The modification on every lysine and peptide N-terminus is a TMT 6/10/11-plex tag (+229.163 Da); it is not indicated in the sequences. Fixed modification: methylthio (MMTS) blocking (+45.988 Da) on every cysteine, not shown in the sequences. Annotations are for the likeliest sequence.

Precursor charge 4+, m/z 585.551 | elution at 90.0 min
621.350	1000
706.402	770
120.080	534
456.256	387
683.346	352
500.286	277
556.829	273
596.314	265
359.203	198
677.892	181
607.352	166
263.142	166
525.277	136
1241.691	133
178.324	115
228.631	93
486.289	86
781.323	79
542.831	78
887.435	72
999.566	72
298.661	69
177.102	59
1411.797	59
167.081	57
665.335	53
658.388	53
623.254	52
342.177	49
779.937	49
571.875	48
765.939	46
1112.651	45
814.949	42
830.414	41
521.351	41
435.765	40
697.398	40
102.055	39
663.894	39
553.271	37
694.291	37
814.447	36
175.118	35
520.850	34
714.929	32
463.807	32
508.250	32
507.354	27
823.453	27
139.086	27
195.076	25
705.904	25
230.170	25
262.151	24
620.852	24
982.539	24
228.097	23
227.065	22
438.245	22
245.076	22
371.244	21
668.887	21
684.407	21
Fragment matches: immonium E (102.055); immonium F (120.080); y1 (175.118); y4^2+ (228.631); cleaved tag (230.170); y2 (262.151); y5-98^2+ (263.142); y6-98^2+ (298.661); y3-17 (342.177); y3 (359.203); b4^2+ (371.244); b5^2+ (435.765); y4-18 (438.245); y4 (456.256); b6^2+ (500.286); y5-98 (525.277); b7^2+ (556.829); y6-98 (596.314); b8^2+ (621.350); y5 (623.254); b9-18^2+ (668.887); b9^2+ (677.892); y7-98 (683.346); y6 (694.291); b10-18^2+ (697.398); b10^2+ (706.402); b11^2+ (779.937); y7 (781.323); b12-18^2+ (814.447); b12-18^2+ isotope (814.949); b12^2+ (823.453); y8-98 (830.414); y9-98 (887.435); b6-17 (982.539); b6 (999.566); b7 (1112.651); b8 (1241.691); b10 (1411.797)
Ranking:
1. LRLEEELELGFSAS[Phospho]PPSR | very strong
Mods: phosphorylation on S14 | Molecular formula: C97[13C]4H165N25[15N]O35P | Theoretical neutral mass: 2338.1773 Da | Cleavages seen: 14 of 17 | Protein: Titin (Ttn, A2ASS6) | Observed mass: 2338.175 Da | Stretches of unproven order: L1-E4

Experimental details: Sampled organism(s): Mus musculus. Conditions of this sample: strain: C57BL/6J; material: quadriceps muscle; extract: TiO2 phosphopeptide enrichment (acetyl-lysine flow-through); sex: female; mixed groups: young, aged, aged + Corylin, pooled reference. Enzyme used for proteolysis: trypsin. Data acquired on Orbitrap Fusion Lumos.